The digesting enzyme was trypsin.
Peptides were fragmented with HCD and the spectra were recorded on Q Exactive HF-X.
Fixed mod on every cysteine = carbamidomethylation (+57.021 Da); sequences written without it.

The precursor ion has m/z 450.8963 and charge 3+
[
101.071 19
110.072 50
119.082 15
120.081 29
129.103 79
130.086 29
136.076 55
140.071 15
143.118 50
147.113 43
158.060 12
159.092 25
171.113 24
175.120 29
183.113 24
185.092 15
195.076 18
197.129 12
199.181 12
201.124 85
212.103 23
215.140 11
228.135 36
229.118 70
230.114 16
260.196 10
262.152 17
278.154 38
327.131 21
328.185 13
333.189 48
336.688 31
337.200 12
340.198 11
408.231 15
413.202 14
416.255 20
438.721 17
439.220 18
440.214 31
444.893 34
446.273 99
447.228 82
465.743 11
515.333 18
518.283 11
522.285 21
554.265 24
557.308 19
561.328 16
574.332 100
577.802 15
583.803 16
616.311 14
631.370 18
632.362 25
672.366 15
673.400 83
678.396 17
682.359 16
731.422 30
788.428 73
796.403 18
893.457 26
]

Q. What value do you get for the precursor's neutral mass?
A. Using (m/z − 1.00728) × 3, the mass is 1349.667 Da.

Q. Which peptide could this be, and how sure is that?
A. QTDIPNKFEMK (prob. 99%)

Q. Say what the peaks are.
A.
147.113 → y1
278.154 → y2
554.265 → y4
682.359 → y5
796.403 → y6
893.457 → y7
447.228 → y7^2
230.114 → b2
129.103 → y1-H2O
130.086 → y1-NH3
438.721 → y7-NH3^2
212.103 → b2-H2O
327.131 → b3-H2O
440.214 → b4-H2O
101.071 → a1
444.893 → precursor-H2O^3
340.198 → internal PNK
616.311 → internal PNKFE
120.081 → F immonium
439.220 → y7-NH3^2 iso1

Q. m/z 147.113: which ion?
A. That peak, m/z 147.113, is y1: the last residue (K), charge 1+.

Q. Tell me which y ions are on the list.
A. y1, y2, y4, y5, y6 and y7.

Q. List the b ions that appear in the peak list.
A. b2.